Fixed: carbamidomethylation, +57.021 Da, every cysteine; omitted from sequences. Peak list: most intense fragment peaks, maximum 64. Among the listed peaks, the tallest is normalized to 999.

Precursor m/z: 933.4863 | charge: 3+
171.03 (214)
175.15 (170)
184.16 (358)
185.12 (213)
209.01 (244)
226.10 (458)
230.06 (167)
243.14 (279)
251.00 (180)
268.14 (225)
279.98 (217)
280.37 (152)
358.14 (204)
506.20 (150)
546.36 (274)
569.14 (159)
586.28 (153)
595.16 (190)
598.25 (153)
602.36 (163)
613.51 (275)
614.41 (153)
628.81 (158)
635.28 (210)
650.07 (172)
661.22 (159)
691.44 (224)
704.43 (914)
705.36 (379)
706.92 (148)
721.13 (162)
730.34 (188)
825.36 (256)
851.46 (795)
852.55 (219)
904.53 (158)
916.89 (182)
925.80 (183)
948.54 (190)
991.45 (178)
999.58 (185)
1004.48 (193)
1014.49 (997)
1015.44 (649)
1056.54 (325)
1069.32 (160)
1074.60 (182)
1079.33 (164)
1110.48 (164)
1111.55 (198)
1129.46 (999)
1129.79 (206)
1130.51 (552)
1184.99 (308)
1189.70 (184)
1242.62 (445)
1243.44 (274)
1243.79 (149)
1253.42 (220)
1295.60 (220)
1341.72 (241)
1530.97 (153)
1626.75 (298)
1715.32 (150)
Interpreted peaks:
ion	m/z
y1 +R	175.15
y5	546.36
y7 +GT	704.43
y8 +F	851.46
y9 +Y	1014.49
y10 +D	1129.46
y11 +L	1242.62
y12 +V	1341.72
y15 +PTS	1626.75
b2 +NK	243.14
b11(2+)	635.28
b17(3+)	650.07
y10-H2O	1111.55
b2-NH3	226.10
b5-H2O	602.36
b10-H3PO4	1074.60
b11-H3PO4(2+)	586.28
b17-H3PO4(2+)	925.80
y7 M+1	705.36
y8 M+1	852.55
y9 M+1	1015.44
y11 M+1	1243.44
Best candidate: NKPLS(ph)PIKLTPTSVLDYFGTGSVQR
Match confidence: strong
Next best: NKPLSPIKLT(ph)PTSVLDYFGTGSVQR (very weak)
The site of the modification is ambiguous.
Molecular formula: C123H201N32O40P
Protein match: Replication factor C subunit 1 (RFC1, P35251)
Protein positions: 152-176
Order taken from the database: N1-K2, P3-T10, T12-S13, G19-T20, G21-Q24

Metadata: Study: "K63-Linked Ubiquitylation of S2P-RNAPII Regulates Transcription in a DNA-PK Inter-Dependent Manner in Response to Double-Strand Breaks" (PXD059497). The sample was taken from Homo sapiens. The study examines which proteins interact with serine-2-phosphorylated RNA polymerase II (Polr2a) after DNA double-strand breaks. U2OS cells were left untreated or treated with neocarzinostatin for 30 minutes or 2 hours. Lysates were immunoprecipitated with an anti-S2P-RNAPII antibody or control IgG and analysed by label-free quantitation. Recorded for this sample: strain: U2OS; material: cell lysate immunoprecipitate; treatment: neocarzinostatin; time: 30 min; antibody: S2P-RNAPII; extract: immunoprecipitation, on-bead digestion. Protease used: trypsin. Acquisition: HCD on Orbitrap Fusion Lumos. Fragment m/z values are accurate only to about 0.5.